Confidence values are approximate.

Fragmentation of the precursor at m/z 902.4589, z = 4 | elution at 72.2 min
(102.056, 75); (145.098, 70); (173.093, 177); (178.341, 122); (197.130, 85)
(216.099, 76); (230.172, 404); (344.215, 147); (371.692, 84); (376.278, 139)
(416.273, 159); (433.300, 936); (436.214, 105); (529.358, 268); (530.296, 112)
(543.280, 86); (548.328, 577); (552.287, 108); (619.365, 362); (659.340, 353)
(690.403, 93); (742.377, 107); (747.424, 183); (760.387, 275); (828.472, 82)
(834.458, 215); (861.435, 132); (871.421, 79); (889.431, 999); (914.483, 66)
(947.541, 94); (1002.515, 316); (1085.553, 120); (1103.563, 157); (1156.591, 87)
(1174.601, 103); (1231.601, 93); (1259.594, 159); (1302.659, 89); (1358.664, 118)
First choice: [TMT6plex]-NWETEITAQPDGGK[TMT6plex]TENC[Carbamidomethyl]AVLSGAAN[Deamidated]GK[TMT6plex] (confidence 99%)
Formula: C145[13C]12H251N38[15N]3O53S; Precursor error: -4.9 ppm; Explained intensity: 83%; Bond coverage: 17 of 27; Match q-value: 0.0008; Measured neutral mass: 3605.806 Da; Order not fixed by the main ion series: P10-V20
Ion assignments:
(102.056, 75) = immonium E; (145.098, 70) = internal TA-28; (173.093, 177) = internal TA; (178.341, 122) = unknown; (197.130, 85) = unknown
(216.099, 76) = internal SGA; (230.172, 404) = tag ion; (344.215, 147) = b1; (371.692, 84) = unknown; (376.278, 139) = y1
(416.273, 159) = y2-17; (433.300, 936) = y2; (436.214, 105) = unknown; (529.358, 268) = unknown; (530.296, 112) = b2
(543.280, 86) = unknown; (548.328, 577) = y3; (552.287, 108) = unknown; (619.365, 362) = y4; (659.340, 353) = b3
(690.403, 93) = y5; (742.377, 107) = b4-18; (747.424, 183) = y6; (760.387, 275) = b4; (828.472, 82) = unknown
(834.458, 215) = y7; (861.435, 132) = a5; (871.421, 79) = b5-18; (889.431, 999) = b5; (914.483, 66) = unknown
(947.541, 94) = y8; (1002.515, 316) = b6; (1085.553, 120) = b7-18; (1103.563, 157) = b7; (1156.591, 87) = b8-18
(1174.601, 103) = b8; (1231.601, 93) = unknown; (1259.594, 159) = unknown; (1302.659, 89) = b9; (1358.664, 118) = unknown

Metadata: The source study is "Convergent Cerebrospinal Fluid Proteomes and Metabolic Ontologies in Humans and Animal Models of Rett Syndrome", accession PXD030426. Organisms in this study: Homo sapiens and Rattus norvegicus. Digestion of the proteins employed trypsin. Spectra from Orbitrap Fusion Lumos, fragmentation method HCD.